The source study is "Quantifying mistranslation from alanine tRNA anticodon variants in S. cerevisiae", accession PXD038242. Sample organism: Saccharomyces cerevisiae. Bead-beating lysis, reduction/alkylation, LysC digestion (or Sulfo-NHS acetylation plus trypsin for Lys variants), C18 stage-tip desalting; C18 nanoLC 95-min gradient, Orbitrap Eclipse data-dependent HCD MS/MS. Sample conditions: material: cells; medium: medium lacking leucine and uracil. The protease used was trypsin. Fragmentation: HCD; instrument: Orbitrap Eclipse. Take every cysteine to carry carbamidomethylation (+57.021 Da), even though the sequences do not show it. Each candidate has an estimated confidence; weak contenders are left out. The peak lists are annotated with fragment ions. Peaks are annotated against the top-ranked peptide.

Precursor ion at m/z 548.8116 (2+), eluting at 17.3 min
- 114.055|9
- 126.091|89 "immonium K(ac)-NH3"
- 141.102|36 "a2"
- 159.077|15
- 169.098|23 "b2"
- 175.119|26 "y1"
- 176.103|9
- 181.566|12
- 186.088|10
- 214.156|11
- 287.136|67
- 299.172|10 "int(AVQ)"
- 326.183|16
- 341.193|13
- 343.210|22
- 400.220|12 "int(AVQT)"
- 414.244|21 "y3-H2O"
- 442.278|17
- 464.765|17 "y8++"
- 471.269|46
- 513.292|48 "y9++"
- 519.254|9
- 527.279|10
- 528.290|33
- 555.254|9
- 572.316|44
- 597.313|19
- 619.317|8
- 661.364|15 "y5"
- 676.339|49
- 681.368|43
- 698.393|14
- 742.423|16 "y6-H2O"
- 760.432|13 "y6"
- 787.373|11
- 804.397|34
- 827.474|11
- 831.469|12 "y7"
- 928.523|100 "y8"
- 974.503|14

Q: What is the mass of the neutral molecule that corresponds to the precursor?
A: Computed: 1095.609 Da. Method: (m/z − 1.00728) × 2.

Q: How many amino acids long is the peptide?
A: Number of residues: 10.

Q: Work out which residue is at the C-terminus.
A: It is arginine (R).

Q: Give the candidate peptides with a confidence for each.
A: APPAVQTSK[+42.0106]R (99%)

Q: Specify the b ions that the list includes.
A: b2.

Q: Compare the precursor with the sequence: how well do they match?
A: Error +4.5 ppm vs. calculated m/z 548.8091.

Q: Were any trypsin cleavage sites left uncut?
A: Zero missed sites.

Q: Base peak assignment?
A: That peak, m/z 928.523, is y8: the last 8 residues (PAVQTSKR), charge 1+.